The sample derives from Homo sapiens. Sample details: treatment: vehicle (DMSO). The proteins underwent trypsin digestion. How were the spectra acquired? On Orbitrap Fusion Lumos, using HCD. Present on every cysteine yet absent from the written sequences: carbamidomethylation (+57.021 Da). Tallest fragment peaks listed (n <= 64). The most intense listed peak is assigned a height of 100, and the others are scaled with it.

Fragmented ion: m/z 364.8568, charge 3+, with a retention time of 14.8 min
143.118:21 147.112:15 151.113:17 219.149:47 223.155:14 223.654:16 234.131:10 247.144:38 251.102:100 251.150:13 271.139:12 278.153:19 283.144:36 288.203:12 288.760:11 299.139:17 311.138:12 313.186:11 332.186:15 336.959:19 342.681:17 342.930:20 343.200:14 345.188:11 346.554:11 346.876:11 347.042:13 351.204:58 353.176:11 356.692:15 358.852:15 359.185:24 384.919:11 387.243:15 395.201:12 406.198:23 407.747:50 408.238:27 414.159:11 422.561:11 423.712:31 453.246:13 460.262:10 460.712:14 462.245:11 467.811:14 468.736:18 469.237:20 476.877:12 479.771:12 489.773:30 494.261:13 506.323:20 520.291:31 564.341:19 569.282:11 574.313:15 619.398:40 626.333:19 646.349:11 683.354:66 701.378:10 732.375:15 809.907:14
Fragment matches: 147.112 is y1, 278.153 is y2, 520.291 is y3, 683.354 is y4, 423.712 is y5^2, 247.144 is b2, 219.149 is a2, 358.852 is prec-H2O^3
Best hit: VFYYK(+114.04)MK
How sure: high, 98%
Mods: a diglycine remnant of ubiquitin on K5; Elemental formula: C53H77N11O12S; Mass error: +1.1 ppm; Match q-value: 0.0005; Precursor neutral mass: 1091.549 Da; Order taken from the database: V1-F2